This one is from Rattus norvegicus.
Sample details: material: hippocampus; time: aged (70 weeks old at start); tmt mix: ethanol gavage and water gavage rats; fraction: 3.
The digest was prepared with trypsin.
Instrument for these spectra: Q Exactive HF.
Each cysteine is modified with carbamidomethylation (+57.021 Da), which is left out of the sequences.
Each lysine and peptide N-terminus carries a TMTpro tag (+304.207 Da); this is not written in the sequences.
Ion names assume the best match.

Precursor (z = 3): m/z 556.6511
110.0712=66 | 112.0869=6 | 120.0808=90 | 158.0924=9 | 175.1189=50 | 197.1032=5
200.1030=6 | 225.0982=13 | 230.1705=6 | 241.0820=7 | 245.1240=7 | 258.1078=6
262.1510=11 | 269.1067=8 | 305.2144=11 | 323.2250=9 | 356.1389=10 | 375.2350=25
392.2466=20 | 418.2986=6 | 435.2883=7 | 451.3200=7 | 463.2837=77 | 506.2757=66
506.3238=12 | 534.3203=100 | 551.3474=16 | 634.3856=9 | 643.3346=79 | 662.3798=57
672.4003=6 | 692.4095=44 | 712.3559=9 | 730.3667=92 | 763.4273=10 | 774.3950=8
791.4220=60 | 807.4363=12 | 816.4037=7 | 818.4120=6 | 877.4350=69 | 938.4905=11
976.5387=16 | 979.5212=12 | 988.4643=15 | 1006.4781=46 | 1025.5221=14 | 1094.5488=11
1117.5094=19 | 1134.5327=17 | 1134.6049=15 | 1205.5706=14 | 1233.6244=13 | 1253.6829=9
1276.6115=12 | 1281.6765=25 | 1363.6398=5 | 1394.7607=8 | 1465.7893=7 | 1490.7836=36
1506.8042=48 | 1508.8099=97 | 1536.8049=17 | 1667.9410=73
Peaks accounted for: imm R-NH3 at 112.0869, imm F at 120.0808, y1-NH3+ at 158.0924, y1+ at 175.1189, intact tag at 305.2144, b1+ at 418.2986, b3-NH3+ at 672.4003, y6+ at 692.4095, y7+ at 807.4363, b6+ at 976.5387, y9+ at 979.5212, y10+ at 1094.5488, b8+ at 1134.6049, y11-NH3+ at 1233.6244, a9+ at 1253.6829, b9+ at 1281.6765, b10+ at 1394.7607, precursor+ at 1667.9410
Top hit: LRDTADGTFLVR (very strong)
Formula: C67[13C]7H123N19[15N]2O22
Calculated monoisotopic mass: 1666.9327 Da
Precursor mass error: -0.7 ppm
Intensity explained: 25%
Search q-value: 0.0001
Protein's organism: Rattus norvegicus
Residues the ladder does not order: T4-A5, G7-T8